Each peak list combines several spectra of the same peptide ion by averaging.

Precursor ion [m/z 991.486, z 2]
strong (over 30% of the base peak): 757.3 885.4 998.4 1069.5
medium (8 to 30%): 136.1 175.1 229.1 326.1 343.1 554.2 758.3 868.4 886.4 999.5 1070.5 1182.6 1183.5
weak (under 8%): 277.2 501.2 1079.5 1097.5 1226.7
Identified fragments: 175.1 y1, 326.1 b5-H2O, 554.2 b7-H2O, 757.3 y6, 758.3 y6 M+1, 868.4 y7-NH3, 885.4 y7, 886.4 y7 M+1, 998.4 y8, 999.5 y8 M+1, 1069.5 y9, 1070.5 y9 M+1, 1079.5 b12-H2O, 1097.5 b12, 1182.6 y10, 1183.5 y10 M+1
Ranking:
#1 GGDGGIDVELALQPEPMQR	90%
Modifications: none; Elemental formula: C83H136N24O30S; Calculated mass: 1980.9575 Da; Backbone bonds with an ion: 6 of 18; Order taken from the database: G1-E9, P14-Q18

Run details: In terms of species, the sample is from Zea mays. Fragmentation method: HCD. MS2 resolution: low (0.5 m/z tolerance).